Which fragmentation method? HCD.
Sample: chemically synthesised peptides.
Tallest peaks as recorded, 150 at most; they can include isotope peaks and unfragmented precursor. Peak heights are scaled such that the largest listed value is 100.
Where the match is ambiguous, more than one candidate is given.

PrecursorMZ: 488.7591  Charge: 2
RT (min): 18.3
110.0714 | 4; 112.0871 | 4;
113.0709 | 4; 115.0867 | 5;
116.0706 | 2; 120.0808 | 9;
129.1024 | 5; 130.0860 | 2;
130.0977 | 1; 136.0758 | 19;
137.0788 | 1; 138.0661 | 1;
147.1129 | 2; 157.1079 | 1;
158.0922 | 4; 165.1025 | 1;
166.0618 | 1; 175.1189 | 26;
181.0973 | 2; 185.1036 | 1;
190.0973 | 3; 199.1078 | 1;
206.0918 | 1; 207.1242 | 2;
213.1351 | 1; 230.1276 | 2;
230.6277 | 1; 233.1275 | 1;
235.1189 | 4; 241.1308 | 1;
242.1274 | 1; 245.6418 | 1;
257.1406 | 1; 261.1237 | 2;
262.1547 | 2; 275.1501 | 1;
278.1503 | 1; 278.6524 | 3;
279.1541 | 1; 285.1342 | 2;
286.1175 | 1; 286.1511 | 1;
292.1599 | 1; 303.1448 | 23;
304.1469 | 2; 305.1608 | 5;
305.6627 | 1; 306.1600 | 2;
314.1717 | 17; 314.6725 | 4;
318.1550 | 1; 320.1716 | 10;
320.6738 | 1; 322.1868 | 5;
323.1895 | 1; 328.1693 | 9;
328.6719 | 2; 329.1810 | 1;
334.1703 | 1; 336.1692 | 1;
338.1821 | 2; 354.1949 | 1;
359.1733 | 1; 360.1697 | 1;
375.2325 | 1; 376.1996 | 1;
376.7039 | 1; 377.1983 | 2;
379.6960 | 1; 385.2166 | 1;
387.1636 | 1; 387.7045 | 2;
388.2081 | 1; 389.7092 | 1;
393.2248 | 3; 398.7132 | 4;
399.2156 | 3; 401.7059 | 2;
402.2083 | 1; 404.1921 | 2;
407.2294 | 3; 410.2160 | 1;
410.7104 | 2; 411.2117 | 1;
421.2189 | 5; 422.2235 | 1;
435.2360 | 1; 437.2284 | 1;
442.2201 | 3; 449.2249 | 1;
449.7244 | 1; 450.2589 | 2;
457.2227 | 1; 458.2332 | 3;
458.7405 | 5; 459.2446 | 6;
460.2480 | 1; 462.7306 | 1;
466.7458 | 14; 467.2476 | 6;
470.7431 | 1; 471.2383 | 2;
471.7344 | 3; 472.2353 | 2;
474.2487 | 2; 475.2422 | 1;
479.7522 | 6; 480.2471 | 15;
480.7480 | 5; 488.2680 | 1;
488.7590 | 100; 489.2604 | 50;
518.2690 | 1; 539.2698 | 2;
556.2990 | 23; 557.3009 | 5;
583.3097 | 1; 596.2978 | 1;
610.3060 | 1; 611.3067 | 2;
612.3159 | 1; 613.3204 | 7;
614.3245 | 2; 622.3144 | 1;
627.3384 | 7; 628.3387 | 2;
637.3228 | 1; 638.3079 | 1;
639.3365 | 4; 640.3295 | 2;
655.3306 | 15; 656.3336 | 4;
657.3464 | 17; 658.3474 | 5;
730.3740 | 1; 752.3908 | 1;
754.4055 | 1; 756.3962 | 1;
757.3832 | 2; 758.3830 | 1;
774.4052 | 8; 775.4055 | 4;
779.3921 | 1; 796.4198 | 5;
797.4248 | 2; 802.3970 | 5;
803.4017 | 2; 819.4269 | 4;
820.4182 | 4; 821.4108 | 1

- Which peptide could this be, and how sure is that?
  YRTPHFR
How sure: high

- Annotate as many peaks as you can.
  imm. H	110.0714
imm. R-NH3	112.0871
imm. F	120.0808
imm. Y	136.0758
imm. Y M+1	137.0788
y1-H2O	157.1079
y1-NH3	158.0922
y1	175.1189
TP-H2O internal	181.0973
TP internal	199.1078
PH-CO internal	207.1242
PH internal	235.1189
HF-CO internal	257.1406
y4++	278.6524
y4++ M+1	279.1541
HF internal	285.1342
b2-NH3	303.1448
b2-NH3 M+1	304.1469
y2-NH3	305.1608
TPH-H2O internal	318.1550
b2	320.1716
y2	322.1868
y2 M+1	323.1895
b5++	328.1693
b5++ M+1	328.6719
y5++	329.1810
TPH internal	336.1692
a3	393.2248
y6-NH3++	398.7132
y6-NH3++ M+1	399.2156
b6++	401.7059
b6++ M+1	402.2083
b3-NH3	404.1921
y6++	407.2294
b3	421.2189
b3 M+1	422.2235
y3-NH3	442.2201
y3	459.2446
y3 M+1	460.2480
precursor-H2O++	479.7522
precursor-NH3++	480.2471
precursor-NH3++ M+1	480.7480
precursor++	488.7590
precursor++ M+1	489.2604
b4	518.2690
y4-NH3	539.2698
y4	556.2990
y4 M+1	557.3009
a5	627.3384
a5 M+1	628.3387
b5-H2O	637.3228
b5-NH3	638.3079
y5-H2O	639.3365
b5	655.3306
b5 M+1	656.3336
y5	657.3464
y5 M+1	658.3474
a6	774.4052
a6 M+1	775.4055
y6-NH3	796.4198
y6-NH3 M+1	797.4248
b6	802.3970
b6 M+1	803.4017

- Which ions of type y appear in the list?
  y1, y2, y3, y4, y5 and y6.

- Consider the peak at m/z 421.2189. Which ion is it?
  m/z 421.2189 is assigned as b3, that is, the first 3 residues (YRT), charge 1+.

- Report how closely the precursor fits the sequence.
  The calculated m/z equals 488.7592; accordingly, the error equals -0.2 ppm.